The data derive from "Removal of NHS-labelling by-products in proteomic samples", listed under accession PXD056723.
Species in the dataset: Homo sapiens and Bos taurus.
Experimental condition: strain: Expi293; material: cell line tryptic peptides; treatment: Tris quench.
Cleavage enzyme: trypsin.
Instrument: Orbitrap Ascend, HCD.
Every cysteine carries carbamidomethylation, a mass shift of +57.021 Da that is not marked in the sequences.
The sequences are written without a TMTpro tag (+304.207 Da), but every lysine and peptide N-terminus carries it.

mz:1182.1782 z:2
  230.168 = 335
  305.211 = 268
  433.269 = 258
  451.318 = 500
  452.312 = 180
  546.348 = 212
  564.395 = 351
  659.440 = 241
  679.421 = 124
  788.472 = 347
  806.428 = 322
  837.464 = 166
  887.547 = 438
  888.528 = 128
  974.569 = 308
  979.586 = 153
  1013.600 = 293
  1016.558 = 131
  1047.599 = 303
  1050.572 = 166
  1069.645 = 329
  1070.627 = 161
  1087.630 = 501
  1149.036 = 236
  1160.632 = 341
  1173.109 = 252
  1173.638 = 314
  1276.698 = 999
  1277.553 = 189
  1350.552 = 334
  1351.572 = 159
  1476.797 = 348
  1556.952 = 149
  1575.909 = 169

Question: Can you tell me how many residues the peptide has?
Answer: Number of residues: 17.

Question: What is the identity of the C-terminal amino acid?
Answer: Lysine, written K.

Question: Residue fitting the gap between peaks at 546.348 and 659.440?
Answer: Spacing 113.092 -> leucine or isoleucine (L/I), residue mass 113.084.

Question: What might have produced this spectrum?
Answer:
1) QIIEVSLPEAAASADLK (almost certain)

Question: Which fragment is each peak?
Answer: 305.211 = intact tag, 433.269 = b1, 451.318 = y1, 546.348 = b2, 564.395 = y2, 659.440 = b3, 679.421 = y3, 788.472 = b4, 887.547 = b5, 974.569 = b6, 979.586 = y7, 1069.645 = b7-18, 1070.627 = b7-17, 1276.698 = y10, 1476.797 = y12, 1575.909 = y13

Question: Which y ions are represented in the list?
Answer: y1, y2, y3, y7, y10, y12 and y13.

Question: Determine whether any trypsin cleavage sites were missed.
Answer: No site was missed.

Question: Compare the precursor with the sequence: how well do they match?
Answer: We calculate m/z 1182.1875, so the error is -7.9 ppm.